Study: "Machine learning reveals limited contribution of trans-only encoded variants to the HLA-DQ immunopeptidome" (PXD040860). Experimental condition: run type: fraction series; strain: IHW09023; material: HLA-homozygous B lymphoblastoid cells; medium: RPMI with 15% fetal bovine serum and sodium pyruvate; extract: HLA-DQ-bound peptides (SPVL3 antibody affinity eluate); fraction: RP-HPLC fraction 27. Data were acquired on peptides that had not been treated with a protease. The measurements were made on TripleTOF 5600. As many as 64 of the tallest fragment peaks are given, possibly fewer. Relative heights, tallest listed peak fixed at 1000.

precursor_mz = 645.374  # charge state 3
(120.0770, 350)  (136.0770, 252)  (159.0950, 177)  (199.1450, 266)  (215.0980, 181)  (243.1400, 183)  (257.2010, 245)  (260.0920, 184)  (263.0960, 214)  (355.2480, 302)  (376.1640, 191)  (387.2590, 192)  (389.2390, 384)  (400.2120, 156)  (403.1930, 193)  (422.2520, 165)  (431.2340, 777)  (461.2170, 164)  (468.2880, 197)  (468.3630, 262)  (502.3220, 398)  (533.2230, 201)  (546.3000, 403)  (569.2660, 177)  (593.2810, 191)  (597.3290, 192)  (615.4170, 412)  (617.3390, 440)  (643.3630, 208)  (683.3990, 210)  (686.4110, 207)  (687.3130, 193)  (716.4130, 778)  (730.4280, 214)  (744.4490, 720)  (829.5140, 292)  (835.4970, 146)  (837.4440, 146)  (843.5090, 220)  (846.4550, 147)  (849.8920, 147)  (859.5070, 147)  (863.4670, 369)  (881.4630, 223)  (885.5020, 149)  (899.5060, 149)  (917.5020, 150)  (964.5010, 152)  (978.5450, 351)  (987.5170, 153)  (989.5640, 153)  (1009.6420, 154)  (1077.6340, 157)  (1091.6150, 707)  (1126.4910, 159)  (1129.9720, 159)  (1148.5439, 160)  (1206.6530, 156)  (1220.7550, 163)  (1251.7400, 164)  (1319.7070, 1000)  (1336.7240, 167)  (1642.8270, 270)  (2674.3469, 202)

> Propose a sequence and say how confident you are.
IPPHATLVFDVELLKLE
Reliability: firm, 99%

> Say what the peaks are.
389.24 → y3
502.32 → y4
615.42 → y5
744.45 → y6
843.51 → y7
422.25 → y7 2+
617.34 → b6
730.43 → b7
829.51 → b8
1091.62 → b10
546.30 → b10 2+
1319.71 → b12
243.14 → y2-H2O
885.50 → b16-NH3 2+

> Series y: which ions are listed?
y3, y4, y5, y6 and y7.

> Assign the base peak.
The m/z 1319.7070 peak is b12, meaning the first 12 residues (IPPHATLVFDVE), charge 1+.